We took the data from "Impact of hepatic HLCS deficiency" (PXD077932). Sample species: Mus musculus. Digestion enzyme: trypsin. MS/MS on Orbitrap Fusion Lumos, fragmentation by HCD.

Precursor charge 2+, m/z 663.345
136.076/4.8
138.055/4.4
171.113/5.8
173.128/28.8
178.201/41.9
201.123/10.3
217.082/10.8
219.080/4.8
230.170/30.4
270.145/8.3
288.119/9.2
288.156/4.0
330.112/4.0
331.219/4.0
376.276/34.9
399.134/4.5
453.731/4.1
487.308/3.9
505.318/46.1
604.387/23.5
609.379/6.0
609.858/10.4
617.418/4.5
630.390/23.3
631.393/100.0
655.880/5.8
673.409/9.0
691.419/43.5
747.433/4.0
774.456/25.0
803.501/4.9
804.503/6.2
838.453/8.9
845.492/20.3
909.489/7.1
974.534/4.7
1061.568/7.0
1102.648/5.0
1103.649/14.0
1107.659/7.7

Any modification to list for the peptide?
Yes. Mods: oxidation on M6 and a TMT 6/10/11-plex tag on K10.

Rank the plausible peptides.
1. SLSEAM(+15.99)SVEK(+229.16) [99%]

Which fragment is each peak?
y2 = 505.318, y4 = 691.419, y1 = 376.276, cleaved tag = 230.170, a2 = 173.128, y5-CH4SO = 774.456, y3 = 604.387, y6-CH4SO = 845.492, b2 = 201.123, internal SEA = 288.119, y4-H2O = 673.409, y5 = 838.453, b3-H2O = 270.145, y6 = 909.489, y8-CH4SO = 1061.568, y7-CH4SO = 974.534, b3 = 288.156, y2-H2O = 487.308

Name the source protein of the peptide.
Parafibromin (Cdc73, Q8JZM7), residues 172 to 181.

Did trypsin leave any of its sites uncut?
Count: 0.